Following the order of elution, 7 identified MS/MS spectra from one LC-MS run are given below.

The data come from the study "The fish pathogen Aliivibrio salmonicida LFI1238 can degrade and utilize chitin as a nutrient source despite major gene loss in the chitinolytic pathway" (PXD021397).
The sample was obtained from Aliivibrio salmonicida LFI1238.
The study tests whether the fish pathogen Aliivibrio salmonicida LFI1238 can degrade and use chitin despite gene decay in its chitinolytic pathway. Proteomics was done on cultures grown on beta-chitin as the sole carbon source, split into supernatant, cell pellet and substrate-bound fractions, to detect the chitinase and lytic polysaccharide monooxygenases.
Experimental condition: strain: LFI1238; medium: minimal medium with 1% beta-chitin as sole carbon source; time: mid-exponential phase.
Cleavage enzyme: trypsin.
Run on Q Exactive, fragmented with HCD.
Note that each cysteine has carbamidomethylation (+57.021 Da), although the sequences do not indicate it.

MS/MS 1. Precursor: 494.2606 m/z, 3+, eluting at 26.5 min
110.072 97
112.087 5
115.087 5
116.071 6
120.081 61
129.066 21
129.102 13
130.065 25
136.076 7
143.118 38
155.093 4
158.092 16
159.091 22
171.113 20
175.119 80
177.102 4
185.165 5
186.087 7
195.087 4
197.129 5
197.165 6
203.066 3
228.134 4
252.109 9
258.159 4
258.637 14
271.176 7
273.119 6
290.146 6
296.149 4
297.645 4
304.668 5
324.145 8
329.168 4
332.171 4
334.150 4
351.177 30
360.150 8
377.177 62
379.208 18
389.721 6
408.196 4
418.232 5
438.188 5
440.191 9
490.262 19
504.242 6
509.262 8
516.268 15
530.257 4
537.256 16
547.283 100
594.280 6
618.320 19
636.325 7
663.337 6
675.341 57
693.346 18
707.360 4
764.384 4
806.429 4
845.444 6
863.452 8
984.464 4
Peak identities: y1+ +R at 175.119; y2+ +D at 290.146; y3+ +S at 377.177; y4+ +L at 490.262; y5+ +G at 547.283; y6+ +A at 618.320; y7+ +G at 675.341; y9+ +GL at 845.444; b3+ +VNH at 351.177; b4+ +W at 537.256; b5+ +V at 636.325; b6+ +G at 693.346; b7+ +L at 806.429; b8+ +G at 863.452; y1-NH3+ at 158.092; y2-NH3+ at 273.119; y3-NH3+ at 360.150; y5-NH3+ at 530.257; y7-H2O++ at 329.168; b3-NH3+ at 334.150; a4+ at 509.262; internal-GA at 129.066; internal-GL-CO at 143.118; internal-GL at 171.113; internal-GAG at 186.087; internal-SD at 203.066; internal-GLG at 228.134; internal-NH at 252.109; internal-HW-CO at 296.149; internal-HW at 324.145; internal-NHW at 438.188; Imm-H at 110.072; Imm-R-NH3 at 112.087; Imm-W at 159.091
Assignment: VNHWVGLGAGLSDR
Match confidence: 0.99
Apparently also in the isolation window: HTM(ox)VHEQISSFFHGFR, 4+, precursor 494.74. Ions: y3+ at 379.208; y4+ at 516.268; y5+ at 663.337; y8+ at 984.464

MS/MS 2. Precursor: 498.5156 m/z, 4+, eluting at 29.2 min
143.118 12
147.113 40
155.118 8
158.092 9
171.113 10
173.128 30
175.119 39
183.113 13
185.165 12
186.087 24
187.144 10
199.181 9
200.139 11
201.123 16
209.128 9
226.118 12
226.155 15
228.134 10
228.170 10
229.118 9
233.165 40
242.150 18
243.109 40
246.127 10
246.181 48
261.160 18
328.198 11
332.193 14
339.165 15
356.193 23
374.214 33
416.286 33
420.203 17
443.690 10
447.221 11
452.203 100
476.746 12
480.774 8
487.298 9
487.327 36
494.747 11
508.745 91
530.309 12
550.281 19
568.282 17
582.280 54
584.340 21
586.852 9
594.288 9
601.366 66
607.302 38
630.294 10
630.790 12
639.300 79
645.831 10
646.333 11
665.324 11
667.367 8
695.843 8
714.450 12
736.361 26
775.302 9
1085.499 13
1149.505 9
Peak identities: y1+ +K at 147.113; y2+ +V at 246.181; y4+ +GI at 416.286; y5+ +A at 487.327; y6+ +N at 601.366; y7+ +I at 714.450; b2+ +KP at 226.155; b8++ at 452.203; b9++ +L at 508.745; b10++ +F at 582.280; b11++ +N at 639.300; b12++ +I at 695.843; y2-H2O+ at 228.170; y6-NH3+ at 584.340; b2-NH3+ at 209.128; b8-NH3++ at 443.690; b11-H2O++ at 630.294; b11-NH3++ at 630.790; internal-GI-CO at 143.118; internal-NA-CO at 158.092; internal-GI at 171.113; internal-NA at 186.087; internal-NI-CO at 200.139; internal-DL-CO at 201.123; internal-NI at 228.134; internal-DL at 229.118; internal-LF-CO at 233.165; internal-AGI at 242.150; internal-NAG at 243.109; internal-LF at 261.160; internal-INAG at 356.193
Assignment: KPGM(ox)DRSDLFNINAGIVK
Match confidence: 0.99

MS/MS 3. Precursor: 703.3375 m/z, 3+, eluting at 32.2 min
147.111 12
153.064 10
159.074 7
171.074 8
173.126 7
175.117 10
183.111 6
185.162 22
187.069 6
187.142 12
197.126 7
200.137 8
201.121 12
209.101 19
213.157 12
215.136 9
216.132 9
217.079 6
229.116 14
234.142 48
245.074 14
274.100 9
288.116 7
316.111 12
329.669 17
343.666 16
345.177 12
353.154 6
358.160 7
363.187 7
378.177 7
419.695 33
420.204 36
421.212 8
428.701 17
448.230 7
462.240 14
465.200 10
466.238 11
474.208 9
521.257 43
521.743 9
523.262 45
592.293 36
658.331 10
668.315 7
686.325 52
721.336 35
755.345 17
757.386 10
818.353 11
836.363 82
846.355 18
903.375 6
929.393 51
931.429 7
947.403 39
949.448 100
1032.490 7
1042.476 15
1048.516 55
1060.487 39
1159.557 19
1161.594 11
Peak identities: y1+ +K at 147.111; y2+ +S at 234.142; y3+ +E at 363.187; y4+ +G at 420.204; y5+ +T at 521.257; y6+ +A at 592.293; y7+ +E at 721.336; y8+ +D at 836.363; y9+ +L at 949.448; y10+ +V at 1048.516; y11+ +L at 1161.594; b2+ +AH at 209.101; b4+ +GS at 353.154; b5+ +L at 466.238; b6+ +G at 523.262; b7+ +Y at 686.325; b7++ at 343.666; b8+ +C at 846.355; b9+ +T at 947.403; b9++ at 474.208; b10+ +L at 1060.487; b11+ +V at 1159.557; y2-H2O+ at 216.132; y3-H2O+ at 345.177; y8-H2O+ at 818.353; y9-H2O+ at 931.429; b5-H2O+ at 448.230; b7-H2O+ at 668.315; b9-H2O+ at 929.393; b9-H2O++ at 465.200; b10-H2O+ at 1042.476; b10-H2O++ at 521.743; a7+ at 658.331; a10+ at 1032.490; internal-DEA at 316.111; internal-LDE at 358.160
Assignment: AHGSLGYCTLVLDEATGESK
Match confidence: 0.99

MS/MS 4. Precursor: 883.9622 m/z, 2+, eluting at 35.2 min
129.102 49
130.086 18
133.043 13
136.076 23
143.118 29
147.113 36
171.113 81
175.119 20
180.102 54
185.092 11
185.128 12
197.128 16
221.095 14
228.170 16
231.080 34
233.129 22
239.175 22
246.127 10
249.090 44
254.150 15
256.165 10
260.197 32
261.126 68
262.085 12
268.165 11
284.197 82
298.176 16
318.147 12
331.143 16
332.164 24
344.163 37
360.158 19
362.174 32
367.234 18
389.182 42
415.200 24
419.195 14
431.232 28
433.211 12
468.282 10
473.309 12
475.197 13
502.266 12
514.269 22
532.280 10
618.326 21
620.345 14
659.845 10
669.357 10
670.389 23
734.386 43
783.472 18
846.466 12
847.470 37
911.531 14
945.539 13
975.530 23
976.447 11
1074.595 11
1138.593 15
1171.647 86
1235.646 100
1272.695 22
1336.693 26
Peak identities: y1+ +K at 147.113; y2+ +I at 260.197; y4+ +NV at 473.309; y5+ +M(ox) at 620.345; y6+ +N at 734.386; y7+ +I at 847.470; y8+ +Q at 975.530; y9+ +Y at 1138.593; y10+ +P at 1235.646; y10++ at 618.326; y11+ +T at 1336.693; b2+ +VA at 171.113; b3+ +L at 284.197; b4+ +M(ox) at 431.232; b5+ +T at 532.280; y1-H2O+ at 129.102; y1-NH3+ at 130.086; y6-CH4SO+ at 670.389; y7-CH4SO+ at 783.472; y8-CH4SO+ at 911.531; y9-CH4SO+ at 1074.595; y10-CH4SO+ at 1171.647; y11-CH4SO+ at 1272.695; y11-H2O++ at 659.845; b4-CH4SO+ at 367.234; b5-CH4SO+ at 468.282; b5-H2O+ at 514.269; a2+ at 143.118; internal-AL at 185.128; internal-M(ox)T-CO at 221.095; internal-M(ox)T-H2O at 231.080; internal-M(ox)T at 249.090; internal-LM(ox) at 261.126; internal-NM(ox) at 262.085; internal-ALM(ox) at 332.164; internal-LM(ox)T-H2O at 344.163; internal-LM(ox)T at 362.174; internal-PYQ at 389.182; internal-ALM(ox)T at 433.211; internal-NM(ox)NV at 475.197; internal-PYQI at 502.266; Imm-Y at 136.076
Assignment: VALM(ox)TPYQINM(ox)NVIK
Match confidence: 0.99

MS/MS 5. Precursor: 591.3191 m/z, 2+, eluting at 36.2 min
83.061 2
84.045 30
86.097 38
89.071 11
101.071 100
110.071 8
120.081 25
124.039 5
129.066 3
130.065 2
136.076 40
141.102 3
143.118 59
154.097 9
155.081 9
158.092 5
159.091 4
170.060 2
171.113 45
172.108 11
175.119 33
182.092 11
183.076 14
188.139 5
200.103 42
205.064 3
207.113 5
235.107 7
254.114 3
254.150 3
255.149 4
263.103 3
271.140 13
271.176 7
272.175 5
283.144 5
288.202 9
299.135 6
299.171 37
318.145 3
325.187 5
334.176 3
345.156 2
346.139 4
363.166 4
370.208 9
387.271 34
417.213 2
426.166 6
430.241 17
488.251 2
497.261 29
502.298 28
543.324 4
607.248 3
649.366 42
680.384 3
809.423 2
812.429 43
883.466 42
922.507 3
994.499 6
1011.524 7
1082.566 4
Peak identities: y1+ +R at 175.119; y2+ +L at 288.202; y3+ +V at 387.271; y4+ +D at 502.298; y5+ +F at 649.366; y5++ at 325.187; y6+ +Y at 812.429; y7+ +A at 883.466; y8+ +Q at 1011.524; y9+ +A at 1082.566; b2+ +VA at 171.113; b3+ +Q at 299.171; b4+ +A at 370.208; y1-NH3+ at 158.092; y8-NH3+ at 994.499; y8-H2O++ at 497.261; a2+ at 143.118; a3+ at 271.176; internal-AQ-CO at 172.108; internal-AQ at 200.103; internal-AY-CO at 207.113; internal-AY at 235.107; internal-FD at 263.103; internal-AQA at 271.140; internal-QAY at 363.166; internal-YFD at 426.166; Imm-Q-NH3 at 84.045; Imm-L/I at 86.097; Imm-Q at 101.071; Imm-F at 120.081; Imm-Y at 136.076
Assignment: VAQAYFDVLR
Match confidence: 0.99
Apparently also in the isolation window: AGLGM(ox)MDGVLEHIPSAR, 3+, precursor 590.63. Ions: b2+ at 129.066; y4+ at 430.241; y5+ at 543.324; y6+ at 680.384; y7+ at 809.423; y8+ at 922.507

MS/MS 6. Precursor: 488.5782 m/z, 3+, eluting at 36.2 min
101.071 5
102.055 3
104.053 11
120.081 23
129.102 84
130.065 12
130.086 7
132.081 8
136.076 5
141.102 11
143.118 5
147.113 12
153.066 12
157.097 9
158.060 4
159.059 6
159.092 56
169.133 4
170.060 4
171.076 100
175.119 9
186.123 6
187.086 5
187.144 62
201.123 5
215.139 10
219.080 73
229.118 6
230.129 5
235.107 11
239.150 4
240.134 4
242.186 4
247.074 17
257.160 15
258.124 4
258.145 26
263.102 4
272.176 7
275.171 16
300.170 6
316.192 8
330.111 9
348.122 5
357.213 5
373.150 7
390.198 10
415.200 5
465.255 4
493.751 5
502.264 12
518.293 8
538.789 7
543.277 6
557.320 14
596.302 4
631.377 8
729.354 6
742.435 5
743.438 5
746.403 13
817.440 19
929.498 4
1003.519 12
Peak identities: y1+ +K at 147.113; y2+ +Q at 275.171; y3+ +D at 390.198; y4+ +K at 518.293; y5+ +L at 631.377; y5++ at 316.192; y6+ +D at 746.403; y7+ +A at 817.440; y8+ +W at 1003.519; y8++ at 502.264; b2+ +DM at 247.074; b3+ +T at 348.122; y1-H2O+ at 129.102; y1-NH3+ at 130.086; y2-H2O+ at 257.160; y2-NH3+ at 258.145; y8-NH3++ at 493.751; b3-H2O+ at 330.111; a2+ at 219.080; internal-DLK at 357.213; internal-WAD at 373.150; Imm-Q at 101.071; Imm-M at 104.053; Imm-W at 159.092
Assignment: DMTLWADLKDQK
Match confidence: 0.99

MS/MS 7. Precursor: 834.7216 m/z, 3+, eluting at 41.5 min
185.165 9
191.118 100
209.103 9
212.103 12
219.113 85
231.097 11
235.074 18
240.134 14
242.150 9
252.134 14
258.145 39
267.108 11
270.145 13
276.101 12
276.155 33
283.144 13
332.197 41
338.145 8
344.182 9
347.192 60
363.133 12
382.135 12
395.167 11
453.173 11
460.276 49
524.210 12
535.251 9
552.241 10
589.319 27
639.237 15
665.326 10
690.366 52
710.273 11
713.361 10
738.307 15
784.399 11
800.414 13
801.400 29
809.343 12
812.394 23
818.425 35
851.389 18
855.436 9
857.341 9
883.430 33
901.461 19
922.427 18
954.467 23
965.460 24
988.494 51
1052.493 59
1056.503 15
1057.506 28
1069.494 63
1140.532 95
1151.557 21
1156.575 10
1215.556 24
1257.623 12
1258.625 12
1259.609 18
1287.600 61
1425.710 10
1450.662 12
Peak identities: y2+ +EK at 276.155; y3+ +A at 347.192; y4+ +L at 460.276; y5+ +E at 589.319; y6+ +T at 690.366; y7+ +Q at 818.425; y8+ +M(ox) at 965.460; y9+ +S at 1052.493; y10+ +Y at 1215.556; b2+ +AF at 219.113; b3+ +L at 332.197; b7+ at 812.394; b8+ +A at 883.430; b9+ +A at 954.467; b10+ +D at 1069.494; b10++ at 535.251; b11+ +A at 1140.532; b12+ +F at 1287.600; b13+ +Y at 1450.662; y2-H2O+ at 258.145; y7-H2O+ at 800.414; y7-NH3+ at 801.400; y8-CH4SO+ at 901.461; y9-CH4SO+ at 988.494; y10-CH4SO+ at 1151.557; a2+ at 191.118; a7+ at 784.399; a8+ at 855.436; a12+ at 1259.609; internal-HA at 209.103; internal-TE at 231.097; internal-SM(ox) at 235.074; internal-EH at 267.108; internal-M(ox)Q at 276.101; internal-EHA at 338.145; internal-TEL at 344.182; internal-SM(ox)Q at 363.133; internal-DEH at 382.135; internal-HAAD at 395.167; internal-DEHA at 453.173
Assignment: AFLVDEHAADAFYSM(ox)QTELAEK
Match confidence: 0.99